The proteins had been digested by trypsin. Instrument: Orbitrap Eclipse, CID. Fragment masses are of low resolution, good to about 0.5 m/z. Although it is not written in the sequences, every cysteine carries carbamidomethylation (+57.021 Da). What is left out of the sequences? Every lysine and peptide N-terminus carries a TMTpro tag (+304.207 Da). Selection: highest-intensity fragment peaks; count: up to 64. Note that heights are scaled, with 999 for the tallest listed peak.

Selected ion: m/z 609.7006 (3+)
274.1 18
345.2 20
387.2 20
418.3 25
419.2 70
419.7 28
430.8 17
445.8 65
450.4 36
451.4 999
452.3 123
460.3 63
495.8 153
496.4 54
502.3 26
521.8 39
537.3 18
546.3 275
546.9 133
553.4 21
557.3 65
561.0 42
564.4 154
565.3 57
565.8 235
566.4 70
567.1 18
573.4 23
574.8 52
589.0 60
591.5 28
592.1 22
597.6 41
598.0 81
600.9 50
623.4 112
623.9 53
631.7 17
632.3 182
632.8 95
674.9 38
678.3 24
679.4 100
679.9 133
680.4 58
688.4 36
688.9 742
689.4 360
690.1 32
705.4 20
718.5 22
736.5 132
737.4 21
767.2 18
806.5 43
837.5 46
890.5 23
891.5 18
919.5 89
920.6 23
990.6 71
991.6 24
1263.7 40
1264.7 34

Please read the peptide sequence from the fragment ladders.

The precursor appears at m/z 609.7006 with charge 3+; its neutral mass is 1826.080 Da.

y ladder, starting at 19.018 for water plus a proton, read from the C-terminus:
y1 451.4: +432.4 = K(+304.21)
y2 564.4: +113.0 = L/I
y3 679.4: +115.0 = D
y4 736.5: +57.1 = G
y5 837.5: +101.0 = T
From the end of the y ladder to the whole peptide (MH+): 989.6 = an unassigned stretch

b fragments, read from the N-terminus, starting with one proton (1.007):
b1 418.3: +417.3 = L/I with the terminal +304.21
b3 705.4: +287.1 = a gap that may be M + R, or T + W (this step gives no order)
b4 806.5: +101.1 = T
b5 919.5: +113.0 = L/I
b6 990.6: +71.1 = A
b 1263.7: +273.1 = a gap that may be C(+57.02) + L/I, or S + W (this step gives no order)
End of the b ladder to MH+ - H2O: 545.4 = a gap that may be K(+304.21) + L/I (this step gives no order)

These steps get as far as L<287.1>TLATGDLK, leaving the gaps open. Any L could be I.

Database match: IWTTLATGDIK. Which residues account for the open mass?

WT weighs 287.127, for the gap of 287.1.
Calculated mass 1826.080 Da; observed 1826.080 Da.

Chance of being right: 0.99
Fragment matches:
  418.3 b1
  419.2 y5^2
  445.8 y6-H2O^2
  451.4 y1
  452.3 y1+i
  460.3 b5^2
  495.8 b6^2
  546.3 b7^2 or y2-H2O
  564.4 y2
  565.3 y2+i
  565.8 b8-H2O^2
  574.8 b8^2
  623.4 b9-H2O^2
  632.3 b9^2
  679.4 y3
  679.9 b10-H2O^2
  688.9 b10^2
  705.4 b3
  718.5 y4-H2O
  736.5 y4
  737.4 y4+i
  806.5 b4
  837.5 y5
  919.5 b5
  920.6 b5+i
  990.6 b6
  991.6 b6+i
  1263.7 b9
  1264.7 b9+i